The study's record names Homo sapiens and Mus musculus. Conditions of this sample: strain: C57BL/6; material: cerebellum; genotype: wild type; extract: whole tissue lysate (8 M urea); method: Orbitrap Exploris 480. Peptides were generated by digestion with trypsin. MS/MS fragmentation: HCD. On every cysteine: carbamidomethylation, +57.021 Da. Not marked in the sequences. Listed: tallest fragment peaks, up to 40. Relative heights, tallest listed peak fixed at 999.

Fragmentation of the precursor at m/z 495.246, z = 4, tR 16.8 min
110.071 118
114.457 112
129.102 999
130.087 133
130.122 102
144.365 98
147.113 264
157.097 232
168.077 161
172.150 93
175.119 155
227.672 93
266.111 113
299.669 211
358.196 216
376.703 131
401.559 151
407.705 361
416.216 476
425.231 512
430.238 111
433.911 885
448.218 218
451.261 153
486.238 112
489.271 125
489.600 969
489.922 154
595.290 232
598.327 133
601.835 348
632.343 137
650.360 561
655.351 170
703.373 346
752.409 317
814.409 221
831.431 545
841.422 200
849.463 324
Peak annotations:
- y1, 175.119
- b6, 598.327
- b6++, 299.669
- b7, 655.351
- b8, 752.409
- b8++, 376.703
- b9, 849.463
- b9++, 425.231
- y9-NH3++, 448.218
- b9-H2O, 831.431
Best candidate: VRPASSGPPGCPGDARPSGR (prob. 0.90)
Mods: only the fixed ones | Theoretical neutral mass: 1976.9599 Da | Source protein: Galanin receptor type 3 (GALR3, O60755) | Protein positions: 323-342 | Taxon: Homo sapiens | Observed mass: 1976.955 Da | Residues the ladder does not order: V1-S6, G10-G19